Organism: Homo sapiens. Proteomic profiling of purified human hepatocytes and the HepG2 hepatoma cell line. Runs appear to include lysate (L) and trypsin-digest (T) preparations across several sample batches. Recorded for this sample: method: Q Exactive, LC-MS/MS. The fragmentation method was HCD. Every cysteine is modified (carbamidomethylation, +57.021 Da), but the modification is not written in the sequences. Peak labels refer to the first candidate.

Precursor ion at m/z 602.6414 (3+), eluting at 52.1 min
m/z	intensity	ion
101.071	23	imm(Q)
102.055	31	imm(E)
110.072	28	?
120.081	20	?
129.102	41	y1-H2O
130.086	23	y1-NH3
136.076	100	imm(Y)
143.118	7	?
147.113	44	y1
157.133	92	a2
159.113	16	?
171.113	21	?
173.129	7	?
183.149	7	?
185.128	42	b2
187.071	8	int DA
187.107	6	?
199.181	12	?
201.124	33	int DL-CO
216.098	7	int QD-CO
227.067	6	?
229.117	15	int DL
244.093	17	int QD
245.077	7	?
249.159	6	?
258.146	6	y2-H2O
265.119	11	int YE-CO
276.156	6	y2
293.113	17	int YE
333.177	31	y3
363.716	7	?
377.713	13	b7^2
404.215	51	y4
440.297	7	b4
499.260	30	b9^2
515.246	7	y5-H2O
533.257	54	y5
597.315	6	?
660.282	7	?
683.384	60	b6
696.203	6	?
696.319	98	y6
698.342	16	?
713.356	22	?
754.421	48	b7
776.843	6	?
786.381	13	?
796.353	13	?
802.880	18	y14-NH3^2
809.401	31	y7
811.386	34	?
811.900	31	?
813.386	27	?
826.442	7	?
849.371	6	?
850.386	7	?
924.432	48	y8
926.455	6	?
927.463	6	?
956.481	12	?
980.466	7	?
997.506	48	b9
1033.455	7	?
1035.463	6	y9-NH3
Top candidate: ALVRQDAQDLYEAGEK, 99%
Chemical formula: C77H124N22O28; Calculated mass: 1804.8955 Da; Error: +3.8 ppm; Intensity explained: 73%; Species: Homo sapiens; Measured neutral mass: 1804.902 Da